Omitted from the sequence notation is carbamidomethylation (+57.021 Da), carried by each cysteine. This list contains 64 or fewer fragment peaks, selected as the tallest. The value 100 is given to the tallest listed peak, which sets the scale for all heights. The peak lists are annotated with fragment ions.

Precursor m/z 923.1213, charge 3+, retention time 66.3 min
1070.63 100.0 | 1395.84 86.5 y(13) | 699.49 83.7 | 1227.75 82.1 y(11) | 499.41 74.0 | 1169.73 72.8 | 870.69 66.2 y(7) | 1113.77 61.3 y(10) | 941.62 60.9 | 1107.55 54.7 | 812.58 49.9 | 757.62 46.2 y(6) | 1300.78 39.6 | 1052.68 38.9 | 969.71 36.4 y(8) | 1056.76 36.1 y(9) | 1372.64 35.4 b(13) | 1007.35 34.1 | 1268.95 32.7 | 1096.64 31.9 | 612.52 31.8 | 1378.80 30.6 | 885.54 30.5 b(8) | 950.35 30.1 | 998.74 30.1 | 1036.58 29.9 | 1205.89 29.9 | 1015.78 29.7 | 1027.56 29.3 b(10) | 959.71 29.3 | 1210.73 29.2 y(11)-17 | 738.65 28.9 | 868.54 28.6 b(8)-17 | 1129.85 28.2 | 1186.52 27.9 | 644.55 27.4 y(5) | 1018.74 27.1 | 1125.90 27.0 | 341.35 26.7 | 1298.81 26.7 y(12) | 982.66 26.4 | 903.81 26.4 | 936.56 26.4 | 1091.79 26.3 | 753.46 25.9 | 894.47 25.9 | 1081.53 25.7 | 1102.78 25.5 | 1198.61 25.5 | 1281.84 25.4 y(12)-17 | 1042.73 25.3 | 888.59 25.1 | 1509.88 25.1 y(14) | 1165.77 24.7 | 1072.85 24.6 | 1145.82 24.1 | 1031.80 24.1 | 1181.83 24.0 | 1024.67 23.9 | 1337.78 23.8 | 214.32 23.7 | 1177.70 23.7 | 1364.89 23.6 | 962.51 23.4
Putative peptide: NCVGPEVEAACANPANGSVILLENLR
P(correct): 0.90
Modifications: only the fixed ones
Chemical formula: C115H191N35O40S2
Precursor error: -0.3 ppm
Explained intensity: 29%
Bond coverage: 12 of 25
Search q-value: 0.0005
From protein: Phosphoglycerate kinase (PGK1, A0A6J0SUG5)
Organism: Pogona vitticeps
Observed mass: 2766.342 Da

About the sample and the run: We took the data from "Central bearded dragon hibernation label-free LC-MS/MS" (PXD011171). The origin of the sample is Pogona vitticeps. Cleaved with trypsin. Run on Orbitrap Fusion Lumos. Fragments were measured at unit resolution, so match them within 0.5 m/z.